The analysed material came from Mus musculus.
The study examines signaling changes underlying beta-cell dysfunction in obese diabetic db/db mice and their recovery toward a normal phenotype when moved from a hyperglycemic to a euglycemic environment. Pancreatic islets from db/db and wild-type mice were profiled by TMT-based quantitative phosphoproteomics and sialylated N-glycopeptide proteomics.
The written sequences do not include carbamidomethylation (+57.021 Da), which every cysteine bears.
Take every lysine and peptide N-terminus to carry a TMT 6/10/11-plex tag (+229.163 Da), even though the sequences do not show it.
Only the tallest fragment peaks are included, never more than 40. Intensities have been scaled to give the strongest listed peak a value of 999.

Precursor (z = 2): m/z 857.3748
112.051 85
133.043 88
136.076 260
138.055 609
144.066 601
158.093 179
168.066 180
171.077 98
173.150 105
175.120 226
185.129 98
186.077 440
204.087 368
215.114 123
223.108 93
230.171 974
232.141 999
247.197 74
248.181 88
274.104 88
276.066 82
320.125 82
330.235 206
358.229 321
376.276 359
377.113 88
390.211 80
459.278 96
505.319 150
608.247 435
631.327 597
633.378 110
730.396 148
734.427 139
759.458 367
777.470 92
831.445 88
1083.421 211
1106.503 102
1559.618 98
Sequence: QTGDVTCN[+0.9840]CTDGR - confident
Intensity explained: 52% | Observed mass: 1712.735 Da
Peak annotations:
ion	m/z
y(2)	232.14
cleaved tag	230.17
b(4)	631.33
y(5)	608.25
b(1)	358.23
y(1)	175.12
y(9)	1083.42
a(1)	330.24
y(1)-NH3	158.09
b(5)	730.40
y(2)-NH3	215.11
b(8)	1106.50
b(2)	459.28
internal TGD	274.10
internal TCN[+0.9840]	377.11
b(6)	831.45
immonium C(cam)	133.04